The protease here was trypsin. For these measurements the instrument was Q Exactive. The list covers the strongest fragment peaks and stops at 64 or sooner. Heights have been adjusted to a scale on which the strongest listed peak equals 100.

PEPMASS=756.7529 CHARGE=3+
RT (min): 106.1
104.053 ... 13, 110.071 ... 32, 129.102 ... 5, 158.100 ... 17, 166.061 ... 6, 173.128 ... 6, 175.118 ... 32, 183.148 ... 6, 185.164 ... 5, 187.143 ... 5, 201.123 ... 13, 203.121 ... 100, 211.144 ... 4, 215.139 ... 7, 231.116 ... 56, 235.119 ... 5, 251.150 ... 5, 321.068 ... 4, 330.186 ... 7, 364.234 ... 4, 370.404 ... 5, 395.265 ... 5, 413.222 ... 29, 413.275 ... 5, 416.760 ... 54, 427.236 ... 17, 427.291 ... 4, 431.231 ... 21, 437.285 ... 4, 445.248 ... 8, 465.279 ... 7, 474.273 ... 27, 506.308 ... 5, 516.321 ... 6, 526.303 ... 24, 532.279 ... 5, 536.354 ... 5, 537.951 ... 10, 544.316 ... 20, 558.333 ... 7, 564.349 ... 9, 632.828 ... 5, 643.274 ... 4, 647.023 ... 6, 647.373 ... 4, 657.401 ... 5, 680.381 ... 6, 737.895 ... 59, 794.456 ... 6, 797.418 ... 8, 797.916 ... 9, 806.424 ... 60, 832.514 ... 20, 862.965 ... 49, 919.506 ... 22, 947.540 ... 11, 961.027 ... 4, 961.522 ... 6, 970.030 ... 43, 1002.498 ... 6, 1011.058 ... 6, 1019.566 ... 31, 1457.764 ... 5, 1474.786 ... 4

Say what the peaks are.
{"y1": 175.118, "y4": 506.308, "y7": 832.514, "y7++": 416.760, "y8": 947.540, "y8++": 474.273, "y11++": 632.828, "y13": 1474.786, "y13++": 737.895, "y14++": 806.424, "y15++": 862.965, "y16++": 919.506, "y17++": 970.030, "y17+++": 647.023, "y18++": 1019.566, "b2": 231.116, "b3": 330.186, "b4": 431.231, "b5": 544.316, "b6": 657.401, "b7": 794.456, "y13-NH3": 1457.764, "y14-H2O++": 797.418, "y14-NH3++": 797.916, "y17-H2O++": 961.027, "y17-NH3++": 961.522, "y18-NH3++": 1011.058, "b4-H2O": 413.222, "b5-H2O": 526.303, "a2": 203.121, "a5": 516.321, "VT-CO internal": 173.128, "PI-CO internal": 183.148, "TL-CO internal": 187.143, "VT internal": 201.123, "PI internal": 211.144, "TL internal": 215.139, "HP internal": 235.119, "IH internal": 251.150, "LIH internal": 364.234, "VVTL internal": 413.275, "VTLI internal": 427.291, "TLIH internal": 465.279, "PIAMDD internal": 643.274, "Imm-M": 104.053, "Imm-H": 110.071}

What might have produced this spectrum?
MVVTLIHPIAMDDGLRFAIR [0.99]